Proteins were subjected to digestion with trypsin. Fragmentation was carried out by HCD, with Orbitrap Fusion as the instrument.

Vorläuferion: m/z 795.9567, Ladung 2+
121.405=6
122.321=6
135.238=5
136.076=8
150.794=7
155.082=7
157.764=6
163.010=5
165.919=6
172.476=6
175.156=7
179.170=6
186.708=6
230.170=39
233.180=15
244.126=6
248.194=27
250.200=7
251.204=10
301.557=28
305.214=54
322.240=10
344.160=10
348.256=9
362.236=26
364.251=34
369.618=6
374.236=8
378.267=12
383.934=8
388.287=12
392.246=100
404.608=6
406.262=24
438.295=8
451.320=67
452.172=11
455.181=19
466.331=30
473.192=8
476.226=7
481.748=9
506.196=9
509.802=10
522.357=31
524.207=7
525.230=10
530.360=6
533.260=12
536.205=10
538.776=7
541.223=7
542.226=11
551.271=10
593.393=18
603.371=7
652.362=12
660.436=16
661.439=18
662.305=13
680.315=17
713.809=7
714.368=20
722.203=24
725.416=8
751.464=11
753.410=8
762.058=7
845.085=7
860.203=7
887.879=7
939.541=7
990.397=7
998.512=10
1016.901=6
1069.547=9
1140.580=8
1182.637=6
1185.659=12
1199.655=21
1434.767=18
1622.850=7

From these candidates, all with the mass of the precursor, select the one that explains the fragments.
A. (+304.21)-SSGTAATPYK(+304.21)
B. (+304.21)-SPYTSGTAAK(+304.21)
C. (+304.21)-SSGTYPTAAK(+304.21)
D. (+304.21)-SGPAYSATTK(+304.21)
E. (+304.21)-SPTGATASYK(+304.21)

B ((+304.21)-SPYTSGTAAK(+304.21)).

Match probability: 90%
Assigned peaks:
451.320,y(1) +K(+304.21)
522.357,y(2) +A
593.393,y(3) +A
751.464,y(5) +GT
939.541,y(7) +TS
1199.655,y(9) +PY
392.246,b(1) +(+304.21)-S
652.362,b(3) +PY
753.410,b(4) +T
998.512,b(7) +SGT
1069.547,b(8) +A
1140.580,b(9) +A
1182.637,y(9)-NH3
364.251,a(1)
725.416,a(4)
136.076,imm(Y)
305.214,cleaved tag